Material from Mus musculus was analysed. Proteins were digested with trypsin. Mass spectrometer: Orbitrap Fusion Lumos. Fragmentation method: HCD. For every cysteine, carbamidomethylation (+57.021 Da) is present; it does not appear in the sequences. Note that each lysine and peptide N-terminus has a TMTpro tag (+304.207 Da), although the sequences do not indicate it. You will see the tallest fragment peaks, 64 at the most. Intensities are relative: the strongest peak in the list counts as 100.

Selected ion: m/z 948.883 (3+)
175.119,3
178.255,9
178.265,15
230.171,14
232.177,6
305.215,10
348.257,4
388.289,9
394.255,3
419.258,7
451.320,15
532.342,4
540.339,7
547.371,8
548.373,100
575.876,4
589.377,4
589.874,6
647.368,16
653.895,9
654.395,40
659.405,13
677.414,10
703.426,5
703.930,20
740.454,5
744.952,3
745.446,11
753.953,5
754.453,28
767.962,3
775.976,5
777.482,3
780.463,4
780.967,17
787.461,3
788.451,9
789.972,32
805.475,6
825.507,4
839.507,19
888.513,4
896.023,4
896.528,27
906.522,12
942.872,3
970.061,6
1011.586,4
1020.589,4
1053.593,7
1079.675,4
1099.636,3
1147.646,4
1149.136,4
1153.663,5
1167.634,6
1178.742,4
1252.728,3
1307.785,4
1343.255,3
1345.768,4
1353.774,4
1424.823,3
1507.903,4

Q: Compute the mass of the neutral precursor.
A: Using (m/z − 1.00728) × 3, the mass is 2843.627 Da.

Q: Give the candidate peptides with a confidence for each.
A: {"NIDKVEVTAVNFTQEPK": 0.99}

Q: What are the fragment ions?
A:
| m/z | ion |
|---|---|
| 451.32 | y1 |
| 548.37 | y2 |
| 677.41 | y3 |
| 805.48 | y4 |
| 906.52 | y5 |
| 1053.59 | y6 |
| 1167.63 | y7 |
| 1099.64 | y14²⁺ |
| 419.26 | b1 |
| 532.34 | b2 |
| 647.37 | b3 |
| 1079.68 | b4 |
| 540.34 | b4²⁺ |
| 1178.74 | b5 |
| 589.87 | b5²⁺ |
| 1307.79 | b6 |
| 654.40 | b6²⁺ |
| 703.93 | b7²⁺ |
| 1507.90 | b8 |
| 754.45 | b8²⁺ |
| 789.97 | b9²⁺ |
| 839.51 | b10²⁺ |
| 896.53 | b11²⁺ |
| 970.06 | b12²⁺ |
| 1020.59 | b13²⁺ |
| 1149.14 | b15²⁺ |
| 659.41 | y3-H2O |
| 787.46 | y4-H2O |
| 788.45 | y4-NH3 |
| 888.51 | y5-H2O |
| 745.45 | b8-H2O²⁺ |
| 780.97 | b9-H2O²⁺ |
| 1011.59 | b13-H2O²⁺ |
| 942.87 | precursor-H2O³⁺ |
| 305.22 | tag ion |

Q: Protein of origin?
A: Titin (Ttn, A2ASS6), residues 4085 to 4101.

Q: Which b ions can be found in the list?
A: b1, b2, b3, b4, b5, b6, b7, b8, b9, b10, b11, b12, b13 and b15.